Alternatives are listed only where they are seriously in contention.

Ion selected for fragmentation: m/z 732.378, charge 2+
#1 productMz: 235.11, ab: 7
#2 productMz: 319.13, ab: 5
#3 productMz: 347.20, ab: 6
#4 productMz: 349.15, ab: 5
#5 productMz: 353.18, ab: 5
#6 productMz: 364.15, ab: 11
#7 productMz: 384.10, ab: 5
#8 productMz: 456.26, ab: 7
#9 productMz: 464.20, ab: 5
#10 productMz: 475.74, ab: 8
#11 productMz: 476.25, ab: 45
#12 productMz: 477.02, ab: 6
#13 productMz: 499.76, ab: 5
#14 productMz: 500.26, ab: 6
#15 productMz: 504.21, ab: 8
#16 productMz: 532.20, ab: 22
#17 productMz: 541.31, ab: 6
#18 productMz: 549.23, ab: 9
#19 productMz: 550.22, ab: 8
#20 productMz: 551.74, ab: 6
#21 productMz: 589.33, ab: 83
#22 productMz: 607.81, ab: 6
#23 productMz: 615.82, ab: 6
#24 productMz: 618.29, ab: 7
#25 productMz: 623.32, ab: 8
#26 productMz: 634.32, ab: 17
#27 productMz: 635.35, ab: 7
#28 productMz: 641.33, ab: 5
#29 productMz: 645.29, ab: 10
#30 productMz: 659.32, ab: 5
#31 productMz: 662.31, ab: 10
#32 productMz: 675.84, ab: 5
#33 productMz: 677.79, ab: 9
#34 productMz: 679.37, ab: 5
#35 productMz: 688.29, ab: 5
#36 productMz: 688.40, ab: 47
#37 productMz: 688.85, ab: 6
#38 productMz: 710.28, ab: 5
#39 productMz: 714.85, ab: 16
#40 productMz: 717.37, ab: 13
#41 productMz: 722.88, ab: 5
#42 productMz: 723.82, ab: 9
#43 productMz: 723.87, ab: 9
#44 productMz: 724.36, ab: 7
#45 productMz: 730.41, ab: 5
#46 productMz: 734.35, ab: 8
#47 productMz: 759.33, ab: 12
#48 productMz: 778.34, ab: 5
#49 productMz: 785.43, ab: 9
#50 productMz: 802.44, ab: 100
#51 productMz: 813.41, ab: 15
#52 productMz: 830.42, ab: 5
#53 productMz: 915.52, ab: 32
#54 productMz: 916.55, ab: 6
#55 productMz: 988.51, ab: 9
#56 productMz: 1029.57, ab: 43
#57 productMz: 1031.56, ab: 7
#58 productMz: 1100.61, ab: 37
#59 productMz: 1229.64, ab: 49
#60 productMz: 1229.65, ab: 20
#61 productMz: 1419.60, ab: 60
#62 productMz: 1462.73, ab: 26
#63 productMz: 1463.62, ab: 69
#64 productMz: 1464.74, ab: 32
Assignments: 347.20 y3 +TAR; 476.25 y4 +E; 589.33 y5 +I; 688.40 y6 +V; 802.44 y7 +N; 915.52 y8 +L; 1029.57 y9 +N; 1100.61 y10 +A; 1229.65 y11 +E; 235.11 b2 +AY; 364.15 b3 +E; 549.23 b5 +AN; 662.31 b6 +L; 988.51 b9 +NVI; 785.43 y7-17; 532.20 b5-17; 645.29 b6-17; 759.33 b7-17; 634.32 a6; 723.87 precursor-17^2
Possible identities:
- AYEANLNVIETAR | firm, 99%
Mods: none | Elemental formula: C63H102N18O22 | Theoretical neutral mass: 1462.7416 Da | Intensity explained: 52% | Cleavages seen: 9 of 12 | Source protein: Flagellar basal-body rod protein FlgC (flgC, A0A0H3C743) | Position in protein: 115-127 | Species: Caulobacter vibrioides | Measured neutral mass: 1462.741 Da | Residues the ladder does not order: A1-Y2, T11-R13

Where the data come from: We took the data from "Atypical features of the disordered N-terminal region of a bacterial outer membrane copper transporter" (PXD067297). Sample origin: Caulobacter vibrioides NA1000. enzyme=trypsin. MS instrument: timsTOF Pro.